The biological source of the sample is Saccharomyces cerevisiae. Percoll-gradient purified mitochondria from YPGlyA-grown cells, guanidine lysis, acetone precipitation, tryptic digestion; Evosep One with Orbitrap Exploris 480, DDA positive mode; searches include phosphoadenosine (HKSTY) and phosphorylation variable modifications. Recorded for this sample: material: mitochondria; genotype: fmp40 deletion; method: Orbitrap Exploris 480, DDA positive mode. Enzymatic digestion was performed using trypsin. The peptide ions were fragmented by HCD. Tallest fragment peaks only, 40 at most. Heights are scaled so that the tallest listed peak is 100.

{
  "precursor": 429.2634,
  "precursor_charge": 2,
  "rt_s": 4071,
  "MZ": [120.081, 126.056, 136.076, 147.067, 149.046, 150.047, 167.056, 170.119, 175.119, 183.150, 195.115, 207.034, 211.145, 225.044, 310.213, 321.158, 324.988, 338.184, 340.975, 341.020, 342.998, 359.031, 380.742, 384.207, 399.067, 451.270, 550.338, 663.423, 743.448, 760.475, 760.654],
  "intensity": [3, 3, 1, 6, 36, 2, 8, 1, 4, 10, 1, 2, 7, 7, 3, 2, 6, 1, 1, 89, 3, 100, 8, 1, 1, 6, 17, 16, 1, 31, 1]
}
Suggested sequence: PPLVLYR (probable)
Molecular formula: C42H68N10O9 | Calculated monoisotopic mass: 856.5171 Da | Error: -5.6 ppm | Intensity explained: 24% | Backbone bonds with an ion: 6 of 6 | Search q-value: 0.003 | Taxon: Saccharomyces cerevisiae | Peptide ends: one end was not made by the enzyme | Order not shown by the fragments: none
Interpreted peaks: 760.475 [y6], 550.338 [y4], 663.423 [y5], 380.742 [y6^2+], 451.270 [y3], 175.119 [y1], 310.213 [internal PLV], 321.158 [y2-NH3], 136.076 [imm. Y], 338.184 [y2], 743.448 [y6-NH3], 195.115 [b2]